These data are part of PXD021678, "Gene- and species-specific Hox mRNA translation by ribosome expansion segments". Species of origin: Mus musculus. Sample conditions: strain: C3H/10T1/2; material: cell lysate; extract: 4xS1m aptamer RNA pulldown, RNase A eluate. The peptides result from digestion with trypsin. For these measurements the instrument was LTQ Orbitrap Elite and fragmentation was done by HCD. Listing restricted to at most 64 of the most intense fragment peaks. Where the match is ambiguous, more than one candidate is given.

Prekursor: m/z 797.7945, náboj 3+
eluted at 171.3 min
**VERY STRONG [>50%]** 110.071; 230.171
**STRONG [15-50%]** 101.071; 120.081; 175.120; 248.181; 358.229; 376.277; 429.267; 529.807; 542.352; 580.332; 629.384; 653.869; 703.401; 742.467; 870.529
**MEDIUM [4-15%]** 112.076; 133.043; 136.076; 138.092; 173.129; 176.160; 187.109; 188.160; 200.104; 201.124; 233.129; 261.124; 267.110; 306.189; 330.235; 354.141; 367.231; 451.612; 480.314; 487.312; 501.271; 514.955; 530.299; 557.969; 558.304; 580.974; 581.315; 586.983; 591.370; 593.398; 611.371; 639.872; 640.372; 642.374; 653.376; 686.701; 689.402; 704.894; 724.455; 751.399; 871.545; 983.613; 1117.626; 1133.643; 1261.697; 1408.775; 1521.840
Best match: [+229.1629]-QALSLQLFQTEEK[+229.1629]IER (confident, 99%)
Mods: a TMT 6/10/11-plex tag on the N-terminus and a TMT 6/10/11-plex tag on K13; Elemental formula: C101[13C]8H181N25[15N]2O32; Calculated mass: 2390.3575 Da; Precursor error: +1.7 ppm; Share of listed intensity explained: 43%; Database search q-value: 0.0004; Protein match: Zinc finger CCCH-type with G patch domain-containing protein (Zgpat, Q8VDM1); Position in protein: 433-448; Protein's organism: Mus musculus; Observed mass: 2390.362 Da; Order not shown by the fragments: T10-E15
Annotated peaks: 101.071: immonium Q | 120.081: immonium F | 175.120: y1 | 230.171: whole tag | 330.235: a1 | 358.229: b1 | 429.267: b2 | 542.352: b3 | 611.371: b4-H2O | 629.384: b4 | 704.894: y9²⁺ | 724.455: b5-H2O | 742.467: b5 | 870.529: b6 | 983.613: b7 | 1133.643: y7 | 1261.697: y8 | 1408.775: y9 | 1521.840: y10